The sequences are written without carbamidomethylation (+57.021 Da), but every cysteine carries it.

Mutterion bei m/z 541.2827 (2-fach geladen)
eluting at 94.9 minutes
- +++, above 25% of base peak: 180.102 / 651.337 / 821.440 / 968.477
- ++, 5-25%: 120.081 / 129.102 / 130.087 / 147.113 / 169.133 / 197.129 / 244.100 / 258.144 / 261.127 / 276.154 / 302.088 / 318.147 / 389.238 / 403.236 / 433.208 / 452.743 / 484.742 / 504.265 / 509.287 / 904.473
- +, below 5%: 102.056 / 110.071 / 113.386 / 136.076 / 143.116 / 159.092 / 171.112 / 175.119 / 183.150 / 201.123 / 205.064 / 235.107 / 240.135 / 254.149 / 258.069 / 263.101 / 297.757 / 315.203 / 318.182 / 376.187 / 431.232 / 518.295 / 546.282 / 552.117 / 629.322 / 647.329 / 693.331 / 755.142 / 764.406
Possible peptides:
- IM(+15.99)GLFDLEK: 0.99
Modifications: oxidation on M2; Molecular formula: C49H80N10O15S; Mass error: -1.6 ppm; Share of listed intensity explained: 70%; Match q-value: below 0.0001; From protein: At1g18720/F6A14_17 (At1g18720, Q9M9U3); Organism: Arabidopsis thaliana; Observed mass: 1080.551 Da
Explained peaks: [(821.440, "y7+"), (968.477, "y8+"), (651.337, "y5+"), (904.473, "y8-CH4SO+"), (261.127, "b2+"), (197.129, "b2-CH4SO+"), (147.113, "y1+"), (389.238, "y3+"), (318.147, "b3+"), (129.102, "y1-H2O+"), (509.287, "parent-CH4SO++"), (120.081, "imm(F)"), (452.743, "y8-CH4SO++"), (130.087, "y1-NH3+"), (433.208, "GLFD internal"), (484.742, "y8++"), (504.265, "y4+"), (276.154, "y2+"), (258.144, "y2-H2O+"), (403.236, "a4+"), (764.406, "y6+"), (205.064, "M(+15.99)G internal"), (171.112, "GL internal"), (102.056, "imm(E)"), (254.149, "b3-CH4SO+"), (376.187, "LFD internal"), (693.331, "b6+"), (235.107, "FD-CO internal"), (318.182, "GLF internal"), (431.232, "b4+"), (143.116, "GL-CO internal"), (263.101, "FD internal")]

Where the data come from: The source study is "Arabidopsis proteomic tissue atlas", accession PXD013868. Biological source: Arabidopsis thaliana. Conditions of this sample: strain: Columbia-0; genotype: wild type. The digesting enzyme was trypsin. The fragmentation method was HCD, and the measurements were made on Q Exactive HF.